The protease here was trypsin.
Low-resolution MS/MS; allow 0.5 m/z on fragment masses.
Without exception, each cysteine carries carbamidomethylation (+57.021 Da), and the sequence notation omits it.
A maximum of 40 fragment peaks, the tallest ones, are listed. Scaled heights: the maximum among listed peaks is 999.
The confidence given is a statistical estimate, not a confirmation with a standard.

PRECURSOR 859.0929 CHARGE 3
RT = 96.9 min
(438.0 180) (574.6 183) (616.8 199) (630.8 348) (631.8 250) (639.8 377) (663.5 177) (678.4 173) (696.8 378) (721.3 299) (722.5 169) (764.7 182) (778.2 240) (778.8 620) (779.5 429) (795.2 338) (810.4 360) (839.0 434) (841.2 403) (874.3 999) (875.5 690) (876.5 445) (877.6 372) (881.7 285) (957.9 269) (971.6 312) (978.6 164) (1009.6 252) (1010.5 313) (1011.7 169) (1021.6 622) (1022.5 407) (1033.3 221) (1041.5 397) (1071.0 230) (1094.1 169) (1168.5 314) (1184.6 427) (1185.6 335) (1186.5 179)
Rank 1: ACFLRDIPFSAIYFPVYAHCK
Confidence in the match: very likely
Also possible: -
PTMs: only the fixed ones; Molecular formula: C122H175N29O29S2; Error: +0.7 ppm; Matched intensity: 36%; Backbone bonds with an ion: 5 of 20; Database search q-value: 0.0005; Stretches of unproven order: A1-A11, P15-V16, Y17-K21
Peak labels: 678.4 [y5], 874.3 [y7], 438.0 [y7²⁺], 1021.6 [y8], 1184.6 [y9], 639.8 [b11²⁺], 696.8 [b12²⁺], 778.2 [b13²⁺], 875.5 [y7 isotope], 1022.5 [y8 isotope], 1185.6 [y9 isotope]